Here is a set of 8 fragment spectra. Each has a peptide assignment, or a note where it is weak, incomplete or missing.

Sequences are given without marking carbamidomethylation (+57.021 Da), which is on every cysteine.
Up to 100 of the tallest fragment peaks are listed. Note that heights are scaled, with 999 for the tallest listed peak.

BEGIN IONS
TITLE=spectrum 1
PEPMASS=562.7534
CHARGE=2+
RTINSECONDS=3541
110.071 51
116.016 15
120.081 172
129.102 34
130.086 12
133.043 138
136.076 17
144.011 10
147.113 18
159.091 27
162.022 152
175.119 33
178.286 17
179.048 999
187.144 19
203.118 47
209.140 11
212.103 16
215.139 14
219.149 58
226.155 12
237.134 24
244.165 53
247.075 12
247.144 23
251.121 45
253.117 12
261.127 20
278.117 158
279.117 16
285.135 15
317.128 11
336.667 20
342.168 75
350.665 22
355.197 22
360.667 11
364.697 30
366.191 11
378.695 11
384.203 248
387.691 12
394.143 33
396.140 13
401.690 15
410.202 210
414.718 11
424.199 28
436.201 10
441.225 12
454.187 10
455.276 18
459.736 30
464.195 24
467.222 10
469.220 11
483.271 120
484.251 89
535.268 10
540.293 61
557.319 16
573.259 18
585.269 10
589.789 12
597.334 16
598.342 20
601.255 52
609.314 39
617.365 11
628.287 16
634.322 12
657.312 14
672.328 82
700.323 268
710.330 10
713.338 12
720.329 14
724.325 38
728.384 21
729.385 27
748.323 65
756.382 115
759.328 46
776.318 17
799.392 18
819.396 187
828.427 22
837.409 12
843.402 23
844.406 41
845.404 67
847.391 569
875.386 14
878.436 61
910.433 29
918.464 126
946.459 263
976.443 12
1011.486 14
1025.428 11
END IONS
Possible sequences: {"VFHVGCFVC": "99%"}
Mods: only the fixed ones | Peptide ends: one end was not made by the enzyme
Explained peaks: y1 179.048 | b7 847.391 | b6 700.323 | b8 946.459 | b3 384.203 | a7 819.396 | imm F 120.081 | y2 278.117 | imm C(cam) 133.043 | a8 918.464 | b4 483.271 | a6 672.328 | b5 540.293 | a2 219.149 | imm H 110.071 | b7 2+ 424.199 | VGCF internal 464.195 | HV internal 237.134 | b2 247.144 | b6 2+ 350.665 | a4 455.276 | FH internal 285.135 | FHVG internal 441.225 | b3-H2O 366.191 | y8 1025.428 | VGC internal 317.128 | HV-CO internal 209.140 | HVGC internal 454.187

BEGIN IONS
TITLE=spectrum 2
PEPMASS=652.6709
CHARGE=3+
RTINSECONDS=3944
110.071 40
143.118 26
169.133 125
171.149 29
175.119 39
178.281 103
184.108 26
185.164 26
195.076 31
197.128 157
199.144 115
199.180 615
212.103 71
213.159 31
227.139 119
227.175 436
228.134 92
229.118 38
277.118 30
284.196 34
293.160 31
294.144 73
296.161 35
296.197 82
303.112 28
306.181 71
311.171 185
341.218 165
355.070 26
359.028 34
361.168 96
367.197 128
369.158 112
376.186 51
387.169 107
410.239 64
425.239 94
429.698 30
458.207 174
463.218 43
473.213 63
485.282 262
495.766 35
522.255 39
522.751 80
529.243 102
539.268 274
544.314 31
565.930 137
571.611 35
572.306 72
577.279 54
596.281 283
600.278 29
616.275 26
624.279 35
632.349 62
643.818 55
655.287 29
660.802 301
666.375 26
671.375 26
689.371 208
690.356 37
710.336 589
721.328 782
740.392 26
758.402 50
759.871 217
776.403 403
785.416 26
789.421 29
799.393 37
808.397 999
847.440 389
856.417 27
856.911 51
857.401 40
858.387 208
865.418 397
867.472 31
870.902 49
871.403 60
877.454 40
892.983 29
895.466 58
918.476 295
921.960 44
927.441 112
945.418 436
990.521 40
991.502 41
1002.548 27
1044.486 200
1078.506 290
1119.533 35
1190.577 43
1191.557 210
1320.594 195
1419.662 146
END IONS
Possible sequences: {"LLNPVVEFVSHPSTTCR": "99%"}
Mods: only the fixed ones | Peptide ends: one end was not made by the enzyme
Explained peaks: y14 2+ 808.397 | y6 721.328 | a2 199.180 | y12 2+ 710.336 | b2 227.175 | y8 945.418 | y15 2+ 865.418 | y11 2+ 660.802 | y10 2+ 596.281 | y14 3+ 539.268 | y13 2+ 759.871 | y10 1191.557 | y7 858.387 | y9 1044.486 | y11 1320.594 | NPV internal 311.171 | b3 341.218 | PV internal 197.128 | y12 1419.662 | PV-CO internal 169.133 | VV internal 199.144 | y6 2+ 361.168 | PVVE internal 425.239 | LN internal 228.134 | PVV internal 296.197 | y9 2+ 522.751 | PVVEF internal 572.306 | NP internal 212.103 | NPVV internal 410.239 | y8 2+ 473.213 | y15 3+ 577.279 | y15-NH3 2+ 856.911 | VEF internal 376.186 | y16 2+ 921.960 | EFVS internal 463.218 | imm H 110.071 | y1 175.119 | VE internal 229.118 | y14-H2O 2+ 799.393 | y5 624.279 | y7 2+ 429.698 | EF internal 277.118 | VV-CO internal 171.149 | y15-H2O 2+ 856.417 | PVVEFV internal 671.375 | NP-CO internal 184.108

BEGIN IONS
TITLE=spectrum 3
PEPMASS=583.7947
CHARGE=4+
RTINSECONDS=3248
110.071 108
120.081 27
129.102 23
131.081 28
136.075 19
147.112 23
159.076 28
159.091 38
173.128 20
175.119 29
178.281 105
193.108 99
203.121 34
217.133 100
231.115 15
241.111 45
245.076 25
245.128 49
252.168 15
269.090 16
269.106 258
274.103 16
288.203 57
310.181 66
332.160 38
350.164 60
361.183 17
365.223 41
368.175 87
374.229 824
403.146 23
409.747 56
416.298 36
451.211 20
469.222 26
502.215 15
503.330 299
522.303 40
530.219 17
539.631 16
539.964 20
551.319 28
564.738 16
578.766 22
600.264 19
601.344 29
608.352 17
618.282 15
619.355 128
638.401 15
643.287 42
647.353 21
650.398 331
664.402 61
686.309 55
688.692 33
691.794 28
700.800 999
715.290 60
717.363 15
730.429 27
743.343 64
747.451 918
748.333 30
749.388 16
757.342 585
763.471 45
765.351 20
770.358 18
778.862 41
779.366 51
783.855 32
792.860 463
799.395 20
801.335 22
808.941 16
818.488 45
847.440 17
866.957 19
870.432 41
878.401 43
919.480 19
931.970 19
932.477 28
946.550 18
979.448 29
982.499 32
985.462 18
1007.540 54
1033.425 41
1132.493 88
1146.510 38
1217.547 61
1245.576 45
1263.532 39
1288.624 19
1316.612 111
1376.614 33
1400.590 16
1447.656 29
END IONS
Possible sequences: {"HMVTMDGVREEDLAPFSLRK with an M+1 precursor": "99%"}
Mods: none
Explained peaks: b12 2+ 700.800 | y6 747.451 | y6 2+ 374.229 | b13 2+ 757.342 | b14 2+ 792.860 | y5 650.398 | y4 503.330 | b2 269.106 | imm H 110.071 | PF-CO internal 217.133 | b3 368.175 | b6 715.290 | b3-H2O 350.164 | y7 2+ 409.747 | PF internal 245.128 | y7 818.488 | a2 241.111 | b11 2+ 643.287 | y6-H2O 2+ 365.223 | PFS internal 332.160 | y3 416.298 | MV-CO internal 203.121 | y17 2+ 982.499 | b14-H2O 2+ 783.855 | b13-H2O 2+ 748.333 | PFSLR internal 601.344 | y16 2+ 13C 932.477 | b12-H2O 2+ 691.794 | imm F 120.081 | y6-NH3 730.429 | b4 469.222 | ED internal 245.076 | y1 147.112 | y1-H2O 129.102 | b10 2+ 578.766 | y14 3+ 13C 539.964 | b4-H2O 451.211 | b5 600.264 | y16 2+ 931.970 | REED internal 530.219 | y14 3+ 539.631 | y14 2+ 808.941 | b12 1400.590 | y4 2+ 252.168 | MV internal 231.115

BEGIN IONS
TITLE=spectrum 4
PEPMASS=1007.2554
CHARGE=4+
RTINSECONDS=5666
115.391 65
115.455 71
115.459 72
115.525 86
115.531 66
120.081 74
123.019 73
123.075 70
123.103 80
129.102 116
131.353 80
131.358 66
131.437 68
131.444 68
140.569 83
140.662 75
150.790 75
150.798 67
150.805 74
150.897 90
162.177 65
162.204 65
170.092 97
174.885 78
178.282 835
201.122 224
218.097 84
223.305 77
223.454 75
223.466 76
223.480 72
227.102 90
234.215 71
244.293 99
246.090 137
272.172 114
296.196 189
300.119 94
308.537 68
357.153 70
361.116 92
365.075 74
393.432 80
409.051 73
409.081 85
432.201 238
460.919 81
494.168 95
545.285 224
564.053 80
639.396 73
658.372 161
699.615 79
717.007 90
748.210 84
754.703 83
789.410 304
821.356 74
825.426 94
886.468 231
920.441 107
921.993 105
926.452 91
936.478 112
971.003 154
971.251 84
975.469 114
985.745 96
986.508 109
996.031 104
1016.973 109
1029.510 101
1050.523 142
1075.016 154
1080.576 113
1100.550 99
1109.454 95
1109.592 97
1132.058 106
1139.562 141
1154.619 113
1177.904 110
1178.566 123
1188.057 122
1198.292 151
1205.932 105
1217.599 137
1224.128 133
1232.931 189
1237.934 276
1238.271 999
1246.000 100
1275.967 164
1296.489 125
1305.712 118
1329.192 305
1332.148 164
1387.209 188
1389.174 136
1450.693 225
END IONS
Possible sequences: {"ISLPEAMQLLQDRDTGTVHLNELGNTQNFMLLCPR with an M+1 precursor": "45%", "ISLPEAMQLLQDRDTGTVHLN(deam)ELGNTQNFMLLCPR": "25%", "ISLPEAMQ(deam)LLQDRDTGTVHLNELGNTQNFMLLCPR": "10%", "ISLPEAMQLLQ(deam)DRDTGTVHLNELGNTQNFMLLCPR": "5%", "anything else": "15%"}
Explained peaks, taking the likeliest candidate: y32 3+ 13C 1238.271 | y6 789.410 | y32 3+ 1237.934 | y3 432.201 | y12 1450.693 | b2 201.122 | y4 545.285 | b3-H2O 296.196 | y5 658.372 | y8 1050.523 | y9 1178.566 | y2 272.172 | y7 936.478 | imm F 120.081

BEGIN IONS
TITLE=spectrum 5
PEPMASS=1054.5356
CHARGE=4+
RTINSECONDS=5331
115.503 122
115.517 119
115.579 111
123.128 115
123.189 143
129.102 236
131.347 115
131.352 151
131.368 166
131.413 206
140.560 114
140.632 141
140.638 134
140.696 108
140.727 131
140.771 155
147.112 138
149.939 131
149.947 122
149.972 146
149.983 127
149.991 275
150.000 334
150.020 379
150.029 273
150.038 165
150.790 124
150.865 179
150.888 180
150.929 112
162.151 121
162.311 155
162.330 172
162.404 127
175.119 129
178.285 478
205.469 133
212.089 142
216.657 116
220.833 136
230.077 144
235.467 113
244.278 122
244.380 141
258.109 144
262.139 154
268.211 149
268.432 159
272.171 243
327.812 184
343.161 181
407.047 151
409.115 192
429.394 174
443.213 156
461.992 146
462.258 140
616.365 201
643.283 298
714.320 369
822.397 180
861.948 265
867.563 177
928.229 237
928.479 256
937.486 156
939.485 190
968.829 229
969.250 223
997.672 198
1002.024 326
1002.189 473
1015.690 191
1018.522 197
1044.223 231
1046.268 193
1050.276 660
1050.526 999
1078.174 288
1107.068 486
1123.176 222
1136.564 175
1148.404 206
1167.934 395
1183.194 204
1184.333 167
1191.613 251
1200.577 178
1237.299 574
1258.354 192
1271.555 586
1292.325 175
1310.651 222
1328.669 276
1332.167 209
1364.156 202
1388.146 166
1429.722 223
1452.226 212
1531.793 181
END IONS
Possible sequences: {"NDLYHAGELLALLNNRYEIPDTQMADEKQLEILQDK with an M+1 precursor": "90%"}
Mods: none
Explained peaks: b18 2+ 1050.526 | b19 2+ 1107.068 | b6 714.320 | b5 643.283 | y1-H2O 129.102 | y5 616.365 | b3 343.161 | y2 262.139 | b2 230.077 | y1 147.112

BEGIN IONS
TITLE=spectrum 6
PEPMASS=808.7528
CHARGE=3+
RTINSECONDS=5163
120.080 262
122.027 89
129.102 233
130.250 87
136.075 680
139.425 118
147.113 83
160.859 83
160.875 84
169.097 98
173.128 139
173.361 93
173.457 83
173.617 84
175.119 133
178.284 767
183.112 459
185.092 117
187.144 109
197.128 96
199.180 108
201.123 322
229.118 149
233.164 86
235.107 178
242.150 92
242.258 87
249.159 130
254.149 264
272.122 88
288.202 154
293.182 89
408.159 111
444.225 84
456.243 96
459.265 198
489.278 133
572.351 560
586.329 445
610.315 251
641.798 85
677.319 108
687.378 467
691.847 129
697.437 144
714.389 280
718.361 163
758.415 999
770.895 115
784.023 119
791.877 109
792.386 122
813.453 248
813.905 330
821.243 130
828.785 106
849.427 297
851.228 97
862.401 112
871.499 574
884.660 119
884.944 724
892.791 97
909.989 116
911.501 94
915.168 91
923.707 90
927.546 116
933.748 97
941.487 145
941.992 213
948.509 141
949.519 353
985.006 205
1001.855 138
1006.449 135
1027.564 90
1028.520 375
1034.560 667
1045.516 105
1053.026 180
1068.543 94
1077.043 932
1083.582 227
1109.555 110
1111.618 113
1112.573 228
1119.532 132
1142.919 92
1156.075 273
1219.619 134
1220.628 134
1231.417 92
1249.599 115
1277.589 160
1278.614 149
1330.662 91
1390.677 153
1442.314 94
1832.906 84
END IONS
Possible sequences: {"LSAPSSLAASPDGTLYIADLGNIR + a sodium ion in place of a proton (+21.982 Da) (site open)": "90%"}
Explained peaks: y7 758.415 | y21 2+ 1077.043 | y17 2+ 884.944 | imm Y 136.075 | y9 1034.560 | y8 871.499 | y5 572.351 | y6 687.378 | b2-H2O 183.112 | y20 2+ 1028.520 | y15 2+ 813.905 | b2 201.123 | y16 2+ 849.427 | y23 2+ 1156.075 | b3-H2O 254.149 | y22 2+ 1112.573 | y18 2+ 13C 941.992 | y19 2+ 985.006 | y4 459.265 | y21 3+ 718.361 | b14 1277.589 | y2 288.202 | b15 1390.677 | DL internal 229.118 | y18 2+ 941.487 | a2 173.128 | y1 175.119 | b12 1119.532 | PS internal 185.092 | a14 1249.599 | AP internal 169.097 | b5 456.243 | y21-NH3 2+ 1068.543 | PSS internal 272.122

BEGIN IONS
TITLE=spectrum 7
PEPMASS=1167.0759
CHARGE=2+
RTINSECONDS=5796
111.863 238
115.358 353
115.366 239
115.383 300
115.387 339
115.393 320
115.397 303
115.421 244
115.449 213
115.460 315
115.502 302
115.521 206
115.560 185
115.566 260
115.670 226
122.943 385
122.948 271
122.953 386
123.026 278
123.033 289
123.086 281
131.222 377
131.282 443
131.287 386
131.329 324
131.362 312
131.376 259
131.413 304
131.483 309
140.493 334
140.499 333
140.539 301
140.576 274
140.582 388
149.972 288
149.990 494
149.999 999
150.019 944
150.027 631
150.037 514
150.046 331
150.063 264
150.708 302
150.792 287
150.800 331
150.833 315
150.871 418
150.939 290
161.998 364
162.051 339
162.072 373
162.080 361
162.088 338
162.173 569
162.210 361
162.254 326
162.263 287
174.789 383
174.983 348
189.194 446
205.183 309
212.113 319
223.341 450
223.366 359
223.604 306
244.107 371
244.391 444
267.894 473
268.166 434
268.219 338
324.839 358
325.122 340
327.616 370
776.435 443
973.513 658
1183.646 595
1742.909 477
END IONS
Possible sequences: {"PGLYCPSSWTPLPLTDSWVR with an M+1 precursor": "60%", "anything else": "40%"}
Explained peaks: y8 973.513 | y10 1183.646 | b3 268.166

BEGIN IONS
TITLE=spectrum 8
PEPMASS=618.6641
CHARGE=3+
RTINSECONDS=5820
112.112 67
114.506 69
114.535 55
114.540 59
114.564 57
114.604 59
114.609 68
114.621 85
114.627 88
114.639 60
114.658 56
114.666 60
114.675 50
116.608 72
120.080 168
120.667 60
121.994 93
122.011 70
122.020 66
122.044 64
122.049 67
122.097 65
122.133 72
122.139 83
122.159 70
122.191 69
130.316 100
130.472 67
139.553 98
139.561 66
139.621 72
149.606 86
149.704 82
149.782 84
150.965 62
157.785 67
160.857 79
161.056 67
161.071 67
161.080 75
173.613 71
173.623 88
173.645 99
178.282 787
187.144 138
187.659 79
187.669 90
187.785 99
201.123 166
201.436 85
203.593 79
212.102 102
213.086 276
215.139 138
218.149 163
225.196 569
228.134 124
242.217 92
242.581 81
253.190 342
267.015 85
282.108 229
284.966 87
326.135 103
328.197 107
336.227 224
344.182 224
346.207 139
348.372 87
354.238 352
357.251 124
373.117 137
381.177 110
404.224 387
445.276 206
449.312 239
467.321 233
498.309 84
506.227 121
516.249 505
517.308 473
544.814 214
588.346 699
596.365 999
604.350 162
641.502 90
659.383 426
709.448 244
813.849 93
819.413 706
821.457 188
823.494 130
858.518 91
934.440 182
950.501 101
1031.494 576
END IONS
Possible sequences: {"(+26)-LITIEINPDCAAITQR": "90%"}
Mods: an acetaldehyde adduct on the N-terminus
Explained peaks: b5 596.365 | y7 819.413 | y5 588.346 | y9 1031.494 | a2 225.196 | y9 2+ 516.249 | y4 517.308 | y6 659.383 | y3 404.224 | b3 354.238 | b2 253.190 | PD internal 213.086 | b6 709.448 | b4-H2O 449.312 | b4 467.321 | b3-H2O 336.227 | TIE internal 344.182 | y8 934.440 | IT internal 215.139 | IT-CO internal 187.144 | PDC internal 373.117 | b7 823.494 | IN internal 228.134 | NP internal 212.102 | a1 112.112

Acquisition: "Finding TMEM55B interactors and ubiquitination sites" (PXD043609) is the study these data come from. Biological source: Homo sapiens. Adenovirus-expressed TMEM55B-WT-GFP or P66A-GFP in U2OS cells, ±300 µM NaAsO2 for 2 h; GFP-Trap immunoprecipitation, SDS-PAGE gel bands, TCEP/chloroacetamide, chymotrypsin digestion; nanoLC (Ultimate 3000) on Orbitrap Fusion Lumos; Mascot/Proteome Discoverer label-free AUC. The sample: strain: U2OS; material: cells; genotype: overexpression of TMEM55B-GFP; extract: GFP immunoprecipitation, gel bands. The instrument in this experiment was Orbitrap Fusion Lumos; ions were fragmented by HCD.